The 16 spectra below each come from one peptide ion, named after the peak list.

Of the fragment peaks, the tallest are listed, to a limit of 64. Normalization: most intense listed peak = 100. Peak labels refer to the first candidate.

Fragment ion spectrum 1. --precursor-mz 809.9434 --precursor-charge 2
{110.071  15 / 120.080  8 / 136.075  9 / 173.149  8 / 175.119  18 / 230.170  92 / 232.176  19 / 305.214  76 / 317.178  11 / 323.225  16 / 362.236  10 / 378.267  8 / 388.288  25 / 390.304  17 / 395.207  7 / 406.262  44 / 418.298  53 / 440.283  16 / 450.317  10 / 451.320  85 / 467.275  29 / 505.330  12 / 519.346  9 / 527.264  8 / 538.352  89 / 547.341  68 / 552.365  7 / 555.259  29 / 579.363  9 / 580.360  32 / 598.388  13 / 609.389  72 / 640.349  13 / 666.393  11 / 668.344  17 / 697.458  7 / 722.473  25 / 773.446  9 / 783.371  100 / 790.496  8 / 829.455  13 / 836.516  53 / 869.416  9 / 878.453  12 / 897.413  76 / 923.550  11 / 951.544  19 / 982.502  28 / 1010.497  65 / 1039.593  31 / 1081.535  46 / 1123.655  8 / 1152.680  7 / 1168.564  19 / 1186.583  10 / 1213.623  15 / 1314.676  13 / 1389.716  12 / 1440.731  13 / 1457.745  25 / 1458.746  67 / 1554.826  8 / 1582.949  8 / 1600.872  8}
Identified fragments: b_4 783.371, y_2 538.352, y_1 451.320, b_5 897.413, tag ion 305.214, y_3 609.389, b_6 1010.497, y_5 836.516, b_7 1081.535, b_1 406.262, b_2 555.259, a_6 982.502, y_4 722.473, y_6 951.544, b_8 1168.564, b_3 668.344, y_8 1213.623, a_3 640.349, a_5 869.416, a_2 527.264, a_1 378.267
First choice: [+304.2071]-TC[+45.9877]LDNLASK[+304.2071]
Probability: 90%

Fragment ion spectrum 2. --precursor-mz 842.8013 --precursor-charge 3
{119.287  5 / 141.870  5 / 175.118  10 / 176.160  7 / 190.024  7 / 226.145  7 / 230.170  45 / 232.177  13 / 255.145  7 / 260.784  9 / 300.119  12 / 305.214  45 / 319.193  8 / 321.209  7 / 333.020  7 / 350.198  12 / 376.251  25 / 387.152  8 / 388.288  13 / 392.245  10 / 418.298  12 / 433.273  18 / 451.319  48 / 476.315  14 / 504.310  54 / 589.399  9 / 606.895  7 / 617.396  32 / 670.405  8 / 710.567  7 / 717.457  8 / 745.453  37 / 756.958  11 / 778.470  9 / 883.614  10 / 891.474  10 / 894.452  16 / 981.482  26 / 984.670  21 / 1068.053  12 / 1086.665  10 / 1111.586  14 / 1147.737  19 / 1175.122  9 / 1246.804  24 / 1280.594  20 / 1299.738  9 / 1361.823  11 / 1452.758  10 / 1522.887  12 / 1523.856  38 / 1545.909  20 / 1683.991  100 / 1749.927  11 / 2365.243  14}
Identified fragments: b_3 504.310, y_1 451.319, tag ion 305.214, b_5 745.453, b_4 617.396, b_7 981.482, b_1 376.251, y_5 1246.804, y_3 984.670, b_10 1280.594, y_8 1545.909, y_4 1147.737, b_2 433.273, b_6 894.452, a_3 476.315, int PSD 300.119, y_6 1361.823, y_2 883.614, y_10^2 891.474, a_4 589.399, a_5 717.457, int SPSD 387.152
First choice: [+304.2071]-AGALQC[+45.9877]SPSDVYTK[+304.2071]K[+304.2071]
Probability: 90%

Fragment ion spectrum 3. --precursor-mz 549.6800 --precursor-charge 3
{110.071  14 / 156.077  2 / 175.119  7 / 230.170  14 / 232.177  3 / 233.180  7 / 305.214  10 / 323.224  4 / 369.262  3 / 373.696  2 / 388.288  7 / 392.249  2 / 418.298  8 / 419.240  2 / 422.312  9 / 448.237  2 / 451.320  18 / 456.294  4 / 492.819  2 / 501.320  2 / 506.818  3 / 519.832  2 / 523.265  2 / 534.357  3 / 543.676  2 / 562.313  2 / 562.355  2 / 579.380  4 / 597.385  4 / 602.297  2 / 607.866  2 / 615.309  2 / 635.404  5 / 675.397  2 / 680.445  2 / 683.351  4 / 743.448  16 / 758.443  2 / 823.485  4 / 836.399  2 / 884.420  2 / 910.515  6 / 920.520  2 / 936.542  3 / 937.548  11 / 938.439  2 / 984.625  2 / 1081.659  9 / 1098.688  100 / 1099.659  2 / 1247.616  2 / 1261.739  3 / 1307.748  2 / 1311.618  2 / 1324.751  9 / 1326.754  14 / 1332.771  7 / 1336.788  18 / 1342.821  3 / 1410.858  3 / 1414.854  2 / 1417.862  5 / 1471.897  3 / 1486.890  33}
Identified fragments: y_1 451.320, tag ion 305.214, y_6 910.515, y_3 635.404, y_5 823.485, b_3^2 456.294, b_1^2 369.262, b_4^2 506.818, b_5 1099.659, prec-H2O^3 543.676
First choice: [TMTpro]-K[TMTpro]SSTSPK[TMTpro]
Probability: 90%

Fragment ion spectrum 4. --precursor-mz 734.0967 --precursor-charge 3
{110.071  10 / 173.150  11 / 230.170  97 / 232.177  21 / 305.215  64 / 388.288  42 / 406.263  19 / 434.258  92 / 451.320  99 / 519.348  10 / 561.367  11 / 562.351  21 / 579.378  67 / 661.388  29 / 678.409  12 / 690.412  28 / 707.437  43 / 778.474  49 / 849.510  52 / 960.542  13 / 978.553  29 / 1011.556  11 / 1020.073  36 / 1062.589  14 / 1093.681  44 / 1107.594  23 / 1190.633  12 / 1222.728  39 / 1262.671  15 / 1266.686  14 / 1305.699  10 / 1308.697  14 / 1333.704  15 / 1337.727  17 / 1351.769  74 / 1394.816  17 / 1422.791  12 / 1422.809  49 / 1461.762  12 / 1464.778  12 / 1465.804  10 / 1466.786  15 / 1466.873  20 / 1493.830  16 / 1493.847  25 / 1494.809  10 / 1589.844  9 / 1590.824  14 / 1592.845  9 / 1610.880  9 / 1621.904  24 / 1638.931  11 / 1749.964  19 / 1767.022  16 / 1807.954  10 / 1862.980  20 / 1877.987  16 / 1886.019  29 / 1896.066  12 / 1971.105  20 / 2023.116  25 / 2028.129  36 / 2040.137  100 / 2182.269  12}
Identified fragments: y_1 451.320, b_1 434.258, b_6 1351.769, y_2 579.378, tag ion 305.215, y_5 849.510, y_4 778.474, b_7 1422.809, b_4 1093.681, y_3 707.437, b_5 1222.728, y_6 978.553, b_3 661.388, y_3-NH3 690.412, b_8 1493.847, b_9 1621.904, y_7 1107.594, y_2-NH3 562.351, a_1 406.263, b_10 1749.964, a_7 1394.816, y_10 1767.022, y_6-H2O 960.542, y_2-H2O 561.367, a_2 519.348
First choice: [TMTpro]-ELNK[TMTpro]EEAAQQK[TMTpro]
Probability: 99%

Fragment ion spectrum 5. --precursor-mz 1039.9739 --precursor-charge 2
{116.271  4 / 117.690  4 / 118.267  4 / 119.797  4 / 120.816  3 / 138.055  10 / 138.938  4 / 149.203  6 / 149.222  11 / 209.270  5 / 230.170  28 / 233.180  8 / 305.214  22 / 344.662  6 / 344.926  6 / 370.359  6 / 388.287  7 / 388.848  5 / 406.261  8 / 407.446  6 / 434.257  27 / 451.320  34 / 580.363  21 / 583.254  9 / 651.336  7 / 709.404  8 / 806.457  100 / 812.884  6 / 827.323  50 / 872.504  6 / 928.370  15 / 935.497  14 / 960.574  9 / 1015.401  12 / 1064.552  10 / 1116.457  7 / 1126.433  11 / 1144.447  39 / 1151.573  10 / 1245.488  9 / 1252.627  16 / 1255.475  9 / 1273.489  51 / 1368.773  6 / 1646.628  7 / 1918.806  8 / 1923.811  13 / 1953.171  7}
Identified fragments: y_4 806.457, b_8 1273.489, b_4 827.323, b_7 1144.447, y_1 451.320, b_1 434.257, tag ion 305.214, y_2 580.363, y_8 1252.627, b_5 928.370, y_5 935.497, b_6 1015.401, b_7-H2O 1126.433, y_7 1151.573, y_6 1064.552, b_2 583.254, a_8 1245.488, b_8-H2O 1255.475, a_1 406.261, y_3 709.404, a_7 1116.457
First choice: [+304.2071]-EC[+45.9877]EDTSEEPEEK[+304.2071]
Probability: 90%

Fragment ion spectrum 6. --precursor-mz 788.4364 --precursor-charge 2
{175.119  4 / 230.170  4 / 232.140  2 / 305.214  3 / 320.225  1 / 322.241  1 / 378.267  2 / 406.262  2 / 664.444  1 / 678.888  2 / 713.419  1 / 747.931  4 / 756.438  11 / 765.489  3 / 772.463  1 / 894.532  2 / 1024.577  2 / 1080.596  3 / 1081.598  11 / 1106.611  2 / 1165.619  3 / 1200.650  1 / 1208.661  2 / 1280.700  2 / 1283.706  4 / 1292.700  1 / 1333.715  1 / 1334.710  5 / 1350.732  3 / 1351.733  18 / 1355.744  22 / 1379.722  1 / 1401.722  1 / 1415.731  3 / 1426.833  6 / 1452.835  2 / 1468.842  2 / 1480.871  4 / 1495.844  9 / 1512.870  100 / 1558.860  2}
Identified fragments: prec-CH4SO^2 756.438, y_1 175.119, y_4 765.489, tag ion 305.214, b_1 406.262, y_5 894.532, a_1 378.267, y_7-CH4SO 1106.611
First choice: [TMTpro]-TM[Oxidation]EEASK[TMTpro]R
Probability: 90%

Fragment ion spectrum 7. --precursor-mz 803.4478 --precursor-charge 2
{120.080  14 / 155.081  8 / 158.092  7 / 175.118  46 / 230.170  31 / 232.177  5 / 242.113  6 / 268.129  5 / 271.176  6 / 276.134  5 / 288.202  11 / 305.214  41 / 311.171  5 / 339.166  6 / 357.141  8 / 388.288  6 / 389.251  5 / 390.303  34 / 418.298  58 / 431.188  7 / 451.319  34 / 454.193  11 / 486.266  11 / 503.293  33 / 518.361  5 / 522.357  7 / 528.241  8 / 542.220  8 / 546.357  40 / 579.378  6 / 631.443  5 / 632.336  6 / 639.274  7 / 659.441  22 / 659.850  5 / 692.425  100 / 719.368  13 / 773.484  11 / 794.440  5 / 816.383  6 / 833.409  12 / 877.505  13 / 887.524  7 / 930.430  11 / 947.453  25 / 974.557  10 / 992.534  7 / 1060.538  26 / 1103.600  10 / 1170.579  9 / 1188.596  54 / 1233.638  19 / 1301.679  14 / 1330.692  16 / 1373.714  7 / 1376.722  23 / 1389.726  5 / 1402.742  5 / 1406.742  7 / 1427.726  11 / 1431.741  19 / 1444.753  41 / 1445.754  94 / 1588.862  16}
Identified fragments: b_1 418.298, y_10 1188.596, y_1 175.118, tag ion 305.214, b_2 546.357, a_1 390.303, y_4 503.293, y_9 1060.538, y_8 947.453, b_3 659.441, y_6 719.368, y_7 833.409, y_2 288.202, b_4 773.484, y_4-NH3 486.266, y_8-NH3 930.430, b_6 974.557, b_7 1103.600, y_10-H2O 1170.579, b_5 887.524, y_1-NH3 158.092, y_2-NH3 271.176, y_7-NH3 816.383, y_5 632.336, y_3 389.251, a_2 518.361, a_3 631.443, prec-H2O^2 794.440
First choice: [TMTpro]-IQINNSENTLR
Probability: 99%

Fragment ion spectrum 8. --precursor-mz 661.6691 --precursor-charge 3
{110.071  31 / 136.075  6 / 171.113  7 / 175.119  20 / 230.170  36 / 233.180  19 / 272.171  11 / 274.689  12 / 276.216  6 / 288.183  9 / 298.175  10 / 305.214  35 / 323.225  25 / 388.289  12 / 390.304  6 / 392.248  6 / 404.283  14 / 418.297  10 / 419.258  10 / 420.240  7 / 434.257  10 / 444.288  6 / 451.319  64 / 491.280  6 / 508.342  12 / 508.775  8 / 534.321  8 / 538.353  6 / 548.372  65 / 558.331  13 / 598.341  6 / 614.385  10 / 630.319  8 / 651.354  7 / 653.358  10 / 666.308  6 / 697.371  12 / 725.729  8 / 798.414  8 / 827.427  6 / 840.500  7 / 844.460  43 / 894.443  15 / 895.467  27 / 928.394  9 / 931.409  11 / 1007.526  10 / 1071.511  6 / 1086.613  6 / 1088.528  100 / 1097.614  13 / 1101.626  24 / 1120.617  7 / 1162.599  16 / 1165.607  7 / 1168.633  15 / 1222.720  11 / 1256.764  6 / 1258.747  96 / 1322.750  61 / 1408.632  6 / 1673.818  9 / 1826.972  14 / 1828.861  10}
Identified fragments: b_7 1088.528, y_2 548.372, y_1 451.319, b_5 844.460, tag ion 305.214, y_5 895.467, b_2-NH3 558.331, y_3 697.371, y_2^2 274.689, b_2^2 288.183, y_4 798.414, y_10 1408.632, b_5-NH3 827.427, b_7-NH3 1071.511
First choice: [+304.2071]-RNPGDEDPTC[+45.9877]PK[+304.2071]
Probability: 90%

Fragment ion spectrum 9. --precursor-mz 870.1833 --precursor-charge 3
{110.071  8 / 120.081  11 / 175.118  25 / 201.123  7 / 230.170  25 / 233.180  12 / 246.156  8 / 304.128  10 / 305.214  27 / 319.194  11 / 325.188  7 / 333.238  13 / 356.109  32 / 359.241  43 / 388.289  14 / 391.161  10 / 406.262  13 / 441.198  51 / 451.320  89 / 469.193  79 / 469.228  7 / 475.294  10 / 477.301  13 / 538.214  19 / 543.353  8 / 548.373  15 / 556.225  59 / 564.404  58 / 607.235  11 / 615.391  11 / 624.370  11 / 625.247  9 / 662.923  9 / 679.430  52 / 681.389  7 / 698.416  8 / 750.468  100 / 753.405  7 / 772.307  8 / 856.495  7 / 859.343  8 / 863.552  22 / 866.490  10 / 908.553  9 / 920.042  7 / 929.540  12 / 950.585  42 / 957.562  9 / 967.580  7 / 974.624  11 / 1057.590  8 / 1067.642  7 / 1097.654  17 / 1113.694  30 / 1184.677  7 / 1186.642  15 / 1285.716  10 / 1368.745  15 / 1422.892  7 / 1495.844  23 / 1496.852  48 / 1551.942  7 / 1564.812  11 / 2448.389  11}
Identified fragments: y_3 359.241, b_5 1113.694, tag ion 305.214, y_1 175.118, y_14 1495.844, y_11 1186.642, b_2 477.301, b_1 406.262, y_9 929.540, b_3 624.370, immonium F 120.081, y_12 1285.716, y_10 1057.590, y_2 246.156, b_13-NH3^2 967.580, b_8 1422.892, b_9 1551.942, b_4 681.389
First choice: [TMTpro]-TAFGK[TMTpro]PLVEQGTILADIAR
Probability: 99%

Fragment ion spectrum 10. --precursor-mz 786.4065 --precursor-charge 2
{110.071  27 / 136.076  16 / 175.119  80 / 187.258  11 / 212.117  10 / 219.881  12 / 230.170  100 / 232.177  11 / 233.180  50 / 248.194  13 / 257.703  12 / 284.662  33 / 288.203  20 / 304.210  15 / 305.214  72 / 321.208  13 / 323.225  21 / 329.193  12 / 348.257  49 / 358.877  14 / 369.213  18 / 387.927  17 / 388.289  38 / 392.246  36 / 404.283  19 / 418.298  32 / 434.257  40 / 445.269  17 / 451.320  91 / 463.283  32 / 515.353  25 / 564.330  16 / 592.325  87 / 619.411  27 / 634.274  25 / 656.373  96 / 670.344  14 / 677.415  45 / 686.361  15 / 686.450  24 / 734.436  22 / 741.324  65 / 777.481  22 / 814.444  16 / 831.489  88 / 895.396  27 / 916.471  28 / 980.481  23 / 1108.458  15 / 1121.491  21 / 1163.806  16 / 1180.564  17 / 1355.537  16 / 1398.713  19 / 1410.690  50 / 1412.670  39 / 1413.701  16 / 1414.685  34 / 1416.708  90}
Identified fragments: y_1 451.320, y_5 831.489, b_3 592.325, tag ion 305.214, b_4 741.324, y_3 677.415, b_1 392.246, b_2 463.283, b_6 895.396, y_6 980.481, y_4 734.436, b_8 1121.491, y_8 1180.564, b_2-H2O 445.269, a_3 564.330
First choice: [+304.2071]-SAEC[+45.9877]PGPEK[+304.2071]
Probability: 90%

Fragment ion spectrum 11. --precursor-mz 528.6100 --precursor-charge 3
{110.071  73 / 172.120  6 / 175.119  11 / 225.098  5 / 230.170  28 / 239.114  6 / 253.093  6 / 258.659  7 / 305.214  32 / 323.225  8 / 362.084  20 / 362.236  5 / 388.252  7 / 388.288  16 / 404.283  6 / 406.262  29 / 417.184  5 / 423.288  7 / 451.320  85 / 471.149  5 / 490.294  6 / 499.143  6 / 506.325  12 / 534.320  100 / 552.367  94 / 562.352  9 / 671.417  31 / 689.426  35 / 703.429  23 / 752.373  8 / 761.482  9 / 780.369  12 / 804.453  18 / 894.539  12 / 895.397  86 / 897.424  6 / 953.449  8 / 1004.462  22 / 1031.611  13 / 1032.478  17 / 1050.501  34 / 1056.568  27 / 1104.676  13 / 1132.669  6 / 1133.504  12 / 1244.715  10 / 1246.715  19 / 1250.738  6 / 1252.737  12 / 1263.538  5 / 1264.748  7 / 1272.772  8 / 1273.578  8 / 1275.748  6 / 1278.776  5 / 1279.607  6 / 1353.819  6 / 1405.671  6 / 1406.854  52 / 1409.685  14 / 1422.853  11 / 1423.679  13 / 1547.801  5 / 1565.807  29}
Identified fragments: b_2 534.320, y_2 552.367, b_5 895.397, y_1 451.320, immonium H 110.071, y_3 689.426, y_6 1050.501, tag ion 305.214, y_3-H2O 671.417, b_1 406.262, int PC[+45.9877]D 362.084, y_4 804.453, a_2 506.325, b_4 780.369, b_7 1133.504, y_5 953.449, a_4 752.373, int DH 253.093, int HT 239.114, int PC[+45.9877]DH 499.143, int DH-CO 225.098
First choice: [+304.2071]-TQPC[+45.9877]DHTK[+304.2071]
Probability: 90%

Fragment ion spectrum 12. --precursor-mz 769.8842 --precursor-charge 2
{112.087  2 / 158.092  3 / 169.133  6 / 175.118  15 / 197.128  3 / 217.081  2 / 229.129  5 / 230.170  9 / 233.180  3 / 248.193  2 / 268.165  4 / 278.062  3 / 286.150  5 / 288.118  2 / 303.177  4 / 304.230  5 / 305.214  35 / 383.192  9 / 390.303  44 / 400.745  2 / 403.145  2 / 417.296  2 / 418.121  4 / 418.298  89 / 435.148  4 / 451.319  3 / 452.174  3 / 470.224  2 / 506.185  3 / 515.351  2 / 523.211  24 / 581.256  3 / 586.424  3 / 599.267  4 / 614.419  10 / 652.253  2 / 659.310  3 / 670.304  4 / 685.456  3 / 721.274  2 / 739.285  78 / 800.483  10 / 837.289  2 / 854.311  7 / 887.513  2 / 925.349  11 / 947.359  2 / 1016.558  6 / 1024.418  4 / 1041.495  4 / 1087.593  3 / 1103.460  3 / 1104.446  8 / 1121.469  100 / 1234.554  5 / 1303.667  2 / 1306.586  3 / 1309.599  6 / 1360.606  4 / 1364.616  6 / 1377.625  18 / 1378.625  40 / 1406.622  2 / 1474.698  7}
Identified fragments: y_10 1121.469, b_1 418.298, y_6 739.285, a_1 390.303, tag ion 305.214, y_4 523.211, y_1 175.118, y_8 925.349, b_5 800.483, b_3 614.419, int PVAD 383.192, y_10-NH3 1104.446, y_7 854.311, int PV-CO 169.133, b_7 1016.558, y_2-NH3 286.150, y_3-NH3 435.148, y_9 1024.418, y_2 303.177, int PVADSE 599.267, int PVA 268.165, y_1-NH3 158.092, int PV 197.128, b_4 685.456, y_10-H2O 1103.460, b_8 1087.593, int C[+45.9877]Q 278.062, y_3 452.174, a_3 586.424, y_4-NH3 506.185, y_6-H2O 721.274, int SEA 288.118, y_7-NH3 837.289, int ADSE 403.145, b_2 515.351, y_5 652.253, b_6 887.513, int PVADS 470.224, immonium R-NH3 112.087, int SE 217.081
First choice: [+304.2071]-LPVADSEAC[+45.9877]QR
Probability: 90%

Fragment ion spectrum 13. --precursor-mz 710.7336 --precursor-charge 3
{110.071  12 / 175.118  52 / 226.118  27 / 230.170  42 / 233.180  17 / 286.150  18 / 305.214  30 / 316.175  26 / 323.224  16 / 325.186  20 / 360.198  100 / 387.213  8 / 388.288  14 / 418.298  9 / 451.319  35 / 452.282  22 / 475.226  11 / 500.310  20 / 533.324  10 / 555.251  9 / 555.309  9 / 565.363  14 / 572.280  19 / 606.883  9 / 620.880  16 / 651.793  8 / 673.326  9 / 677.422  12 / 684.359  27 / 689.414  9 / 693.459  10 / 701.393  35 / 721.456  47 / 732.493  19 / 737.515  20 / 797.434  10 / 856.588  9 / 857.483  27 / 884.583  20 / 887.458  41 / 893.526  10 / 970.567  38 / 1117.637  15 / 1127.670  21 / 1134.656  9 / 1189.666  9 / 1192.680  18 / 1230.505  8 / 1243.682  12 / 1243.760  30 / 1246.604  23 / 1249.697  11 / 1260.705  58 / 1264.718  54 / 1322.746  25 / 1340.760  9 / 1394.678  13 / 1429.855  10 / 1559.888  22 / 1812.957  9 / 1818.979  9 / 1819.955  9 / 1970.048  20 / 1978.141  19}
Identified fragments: y_3 360.198, y_1 175.118, y_8 887.458, tag ion 305.214, y_11 1246.604, b_1 737.515, b_2 884.583, y_5 572.280, y_2-NH3 286.150, y_4 475.226, y_5-NH3 555.251, a_2 856.588, y_6 673.326
First choice: [TMTpro]-K[TMTpro]FPFDTLTPDGQR
Probability: 99%

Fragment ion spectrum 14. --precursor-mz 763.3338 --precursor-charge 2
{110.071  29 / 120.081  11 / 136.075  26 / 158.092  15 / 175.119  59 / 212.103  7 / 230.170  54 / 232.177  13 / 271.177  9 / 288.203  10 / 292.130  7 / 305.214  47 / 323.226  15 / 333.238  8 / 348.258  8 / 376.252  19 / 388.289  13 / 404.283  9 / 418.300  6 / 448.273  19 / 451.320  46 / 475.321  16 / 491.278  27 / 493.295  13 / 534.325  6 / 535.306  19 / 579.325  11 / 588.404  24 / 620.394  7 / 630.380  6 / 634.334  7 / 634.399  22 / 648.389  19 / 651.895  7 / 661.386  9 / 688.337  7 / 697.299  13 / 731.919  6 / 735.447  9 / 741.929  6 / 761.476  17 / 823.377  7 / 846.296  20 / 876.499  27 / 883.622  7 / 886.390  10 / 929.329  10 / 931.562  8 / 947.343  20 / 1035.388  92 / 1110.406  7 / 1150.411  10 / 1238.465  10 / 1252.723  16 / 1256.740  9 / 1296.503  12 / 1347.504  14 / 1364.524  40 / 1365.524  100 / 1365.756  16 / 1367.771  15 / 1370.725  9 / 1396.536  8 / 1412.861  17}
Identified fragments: y_8 1035.388, y_1 175.119, tag ion 305.214, b_2 491.278, immonium Y 136.075, b_6 947.343, b_5 846.296, b_1 376.252, y_1-NH3 158.092, b_4 697.299, y_4 579.325, y_2 288.203, y_9 1150.411, y_7 886.390, b_8 1238.465, b_6-H2O 929.329, y_2-NH3 271.177, a_1 348.258, b_7 1110.406
First choice: [+304.2071]-ADC[+45.9877]GC[+45.9877]TYQLR
Probability: 90%

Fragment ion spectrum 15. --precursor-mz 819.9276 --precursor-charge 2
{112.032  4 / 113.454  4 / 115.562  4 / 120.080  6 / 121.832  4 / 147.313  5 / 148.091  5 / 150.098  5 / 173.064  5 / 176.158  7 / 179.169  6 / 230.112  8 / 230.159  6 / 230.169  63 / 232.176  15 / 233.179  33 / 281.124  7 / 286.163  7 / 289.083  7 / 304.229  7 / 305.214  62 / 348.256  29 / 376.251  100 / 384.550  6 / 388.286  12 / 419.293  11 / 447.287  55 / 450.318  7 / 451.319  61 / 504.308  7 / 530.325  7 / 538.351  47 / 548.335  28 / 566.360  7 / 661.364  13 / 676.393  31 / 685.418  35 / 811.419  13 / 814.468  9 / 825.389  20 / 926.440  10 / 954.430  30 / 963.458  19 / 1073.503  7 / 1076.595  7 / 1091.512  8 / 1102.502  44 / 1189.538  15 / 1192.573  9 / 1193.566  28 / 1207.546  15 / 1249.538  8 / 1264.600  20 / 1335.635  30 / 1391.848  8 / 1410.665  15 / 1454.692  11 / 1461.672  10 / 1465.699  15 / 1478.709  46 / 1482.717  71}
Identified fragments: b_1 376.251, tag ion 305.214, y_1 451.319, b_2 447.287, y_2 538.351, y_3 685.418, b_4 676.393, b_6 954.430, a_1 348.256, b_3 548.335, b_5 825.389, y_5 963.458, prec-NH3^2 811.419, a_2 419.293, a_6 926.440, y_4 814.468, y_7 1192.573, y_6 1091.512, int TQ 230.112, b_3-H2O 530.325, y_6-H2O 1073.503, immonium F 120.080
First choice: [+304.2071]-AATQC[+45.9877]EFSK[+304.2071]
Probability: 90%

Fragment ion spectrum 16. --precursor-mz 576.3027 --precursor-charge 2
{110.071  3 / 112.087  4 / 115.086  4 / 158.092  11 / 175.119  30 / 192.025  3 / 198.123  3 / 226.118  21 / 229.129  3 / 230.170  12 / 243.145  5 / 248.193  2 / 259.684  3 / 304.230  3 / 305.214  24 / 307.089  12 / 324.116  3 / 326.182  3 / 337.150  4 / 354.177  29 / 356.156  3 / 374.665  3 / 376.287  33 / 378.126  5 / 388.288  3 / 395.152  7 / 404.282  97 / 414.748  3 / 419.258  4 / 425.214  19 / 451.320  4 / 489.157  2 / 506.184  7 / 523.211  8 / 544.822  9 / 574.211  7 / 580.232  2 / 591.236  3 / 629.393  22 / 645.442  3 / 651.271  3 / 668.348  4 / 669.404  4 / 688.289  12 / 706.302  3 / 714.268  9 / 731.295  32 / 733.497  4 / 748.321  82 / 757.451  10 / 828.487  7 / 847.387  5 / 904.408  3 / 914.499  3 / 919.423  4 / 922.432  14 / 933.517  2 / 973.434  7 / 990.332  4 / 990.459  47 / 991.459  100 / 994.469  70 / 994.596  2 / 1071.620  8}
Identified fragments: b_1 404.282, y_6 748.321, a_1 376.287, y_6-NH3 731.295, y_1 175.119, int PQQ 354.177, tag ion 305.214, b_3 629.393, int PQ 226.118, int PQQA 425.214, y_2-NH3 307.089, y_1-NH3 158.092, b_4 757.451, y_4 523.211, y_3 395.152, b_5 828.487, y_4-NH3 506.184, int PQQAC[+45.9877] 574.211, y_3-NH3 378.126, immonium R-NH3 112.087, y_2 324.116, y_5 651.271, y_6^2 374.665, int PQ-CO 198.123
First choice: [+304.2071]-VPQQAC[+45.9877]R
Probability: 90%

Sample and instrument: Origin (species): Mus musculus. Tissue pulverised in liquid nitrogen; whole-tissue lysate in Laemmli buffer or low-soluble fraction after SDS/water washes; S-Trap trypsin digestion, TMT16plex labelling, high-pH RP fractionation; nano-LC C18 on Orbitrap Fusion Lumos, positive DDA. Enzyme: trypsin. Acquisition was done on Orbitrap Fusion Lumos.